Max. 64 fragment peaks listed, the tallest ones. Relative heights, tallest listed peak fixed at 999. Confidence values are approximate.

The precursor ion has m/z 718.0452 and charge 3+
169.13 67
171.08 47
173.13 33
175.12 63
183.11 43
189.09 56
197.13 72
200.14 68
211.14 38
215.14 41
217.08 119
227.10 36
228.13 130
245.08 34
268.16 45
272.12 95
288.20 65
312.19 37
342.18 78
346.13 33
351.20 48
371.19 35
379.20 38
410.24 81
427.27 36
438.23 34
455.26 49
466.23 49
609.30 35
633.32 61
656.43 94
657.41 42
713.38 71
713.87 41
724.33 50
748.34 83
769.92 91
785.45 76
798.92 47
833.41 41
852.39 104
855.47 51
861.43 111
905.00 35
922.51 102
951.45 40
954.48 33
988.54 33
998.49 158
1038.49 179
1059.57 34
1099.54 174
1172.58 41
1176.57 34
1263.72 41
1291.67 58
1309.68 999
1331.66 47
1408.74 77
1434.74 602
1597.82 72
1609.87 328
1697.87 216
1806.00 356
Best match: GGLNITSTVPLTHIDTDEIR (confidence 0.99)
Precursor mass error: -1.6 ppm | Cleavages seen: 13 of 19 | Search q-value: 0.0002 | Protein match: Ribosome-interacting GTPase 1 (SMACR_06440, A0A8S8ZH92) | Order taken from the database: G1-L3, S7-T8, P10-L11, T16-E18
Fragment annotation: 169.13 (VP-28 internal), 171.08 (TS-18 internal), 175.12 (y1), 189.09 (TS internal), 197.13 (VP internal), 200.14 (a3), 211.14 (PL internal), 215.14 (IT internal), 217.08 (DT internal), 228.13 (b3), 245.08 (DE internal), 288.20 (y2), 312.19 (PLT internal), 342.18 (b4), 346.13 (TDE internal), 427.27 (a5), 438.23 (b5-17), 455.26 (b5), 633.32 (y5), 748.34 (y6), 798.92 (y14^2), 861.43 (y7), 998.49 (y8), 1099.54 (y9), 1291.67 (y11-18), 1309.68 (y11), 1408.74 (y12), 1697.87 (y15)

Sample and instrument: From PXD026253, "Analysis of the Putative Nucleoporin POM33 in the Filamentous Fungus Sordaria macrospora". The material is from Sordaria macrospora. Conditions of this sample: material: mycelium; medium: biomalt maize medium (BMM), liquid; time: 3 days growth; extract: anti-TagRFP-T pulldown, in-gel tryptic digest. Cleaved with trypsin. MS/MS acquired on Q Exactive HF. Fragment m/z values are singly charged equivalents where a charge could be assigned, and as recorded otherwise.